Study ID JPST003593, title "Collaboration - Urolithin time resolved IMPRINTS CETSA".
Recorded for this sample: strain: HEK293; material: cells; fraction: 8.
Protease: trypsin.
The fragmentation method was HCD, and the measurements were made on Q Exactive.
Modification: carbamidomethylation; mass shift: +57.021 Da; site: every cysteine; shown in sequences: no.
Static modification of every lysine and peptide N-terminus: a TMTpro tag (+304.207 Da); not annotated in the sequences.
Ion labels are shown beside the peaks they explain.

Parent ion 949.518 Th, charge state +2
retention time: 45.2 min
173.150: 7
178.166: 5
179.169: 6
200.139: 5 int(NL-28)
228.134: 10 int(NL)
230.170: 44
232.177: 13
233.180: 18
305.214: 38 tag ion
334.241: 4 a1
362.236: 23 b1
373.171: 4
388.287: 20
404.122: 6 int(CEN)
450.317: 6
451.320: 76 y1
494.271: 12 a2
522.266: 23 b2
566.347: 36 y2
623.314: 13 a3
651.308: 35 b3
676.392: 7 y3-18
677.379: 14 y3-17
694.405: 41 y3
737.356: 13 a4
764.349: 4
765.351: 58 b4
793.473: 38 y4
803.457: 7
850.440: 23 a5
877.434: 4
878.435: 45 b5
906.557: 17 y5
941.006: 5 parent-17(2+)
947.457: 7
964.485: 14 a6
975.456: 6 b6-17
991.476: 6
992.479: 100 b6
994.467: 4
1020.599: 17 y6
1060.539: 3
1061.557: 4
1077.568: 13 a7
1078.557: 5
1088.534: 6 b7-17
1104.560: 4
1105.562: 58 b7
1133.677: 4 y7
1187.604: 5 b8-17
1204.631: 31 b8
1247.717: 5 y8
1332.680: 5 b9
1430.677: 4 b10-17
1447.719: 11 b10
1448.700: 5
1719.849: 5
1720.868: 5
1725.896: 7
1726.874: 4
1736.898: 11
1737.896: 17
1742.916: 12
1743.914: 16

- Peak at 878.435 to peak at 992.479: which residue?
  They sit 114.044 apart, and that matches asparagine (N) (residue mass 114.043).

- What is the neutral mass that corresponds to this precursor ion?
  1897.021 Da [(m/z − 1.00728) × 2].

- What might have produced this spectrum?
  GCENLNIVQDK
Conf.: near certain

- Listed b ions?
  b1, b2, b3, b4, b5, b6, b7, b8, b9 and b10.

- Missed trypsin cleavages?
  Zero.